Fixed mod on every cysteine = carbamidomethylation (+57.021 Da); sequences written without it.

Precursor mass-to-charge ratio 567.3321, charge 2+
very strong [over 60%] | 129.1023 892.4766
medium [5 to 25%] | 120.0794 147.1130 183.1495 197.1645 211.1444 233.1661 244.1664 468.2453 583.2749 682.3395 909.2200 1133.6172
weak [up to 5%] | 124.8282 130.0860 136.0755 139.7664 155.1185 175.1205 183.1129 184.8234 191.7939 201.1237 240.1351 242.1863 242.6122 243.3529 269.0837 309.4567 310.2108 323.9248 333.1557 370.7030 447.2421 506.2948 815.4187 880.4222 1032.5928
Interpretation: KIPLVN(deam)GTYK
ID confidence: 0.99
Competing matches: none found
Mods: deamidation on N6; Molecular formula: C53H88N12O15; Calculated monoisotopic mass: 1132.6492 Da; Bonds covered: 5 of 9; Observed mass: 1132.650 Da; Order taken from the database: K1-I2, P3-L4, G7-Y9
Fragment annotation: y1-H2O+ (129.1023), y1-NH3+ (130.0860), immonium Y (136.0755), y1+ (147.1130), int(IP-CO) (183.1495), int(IP) (211.1444), b2+ (242.1863), int(PLV) (310.2108), y4+ (468.2453), y5+ (583.2749), y6+ (682.3395), y8+ (892.4766)

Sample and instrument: Derived from Plasmodium falciparum 3D7. Conditions of this sample: strain: 3D7; material: schizont-stage parasites (saponin-lysed infected erythrocytes); treatment: vehicle (DMSO); time: 11 hours labelling, 34 to 45 hours post-invasion; medium: RPMI 1640 with Albumax II; extract: YnMyr-labelled proteins, neutravidin enriched. Proteins were subjected to digestion with trypsin. For these measurements the instrument was Q Exactive.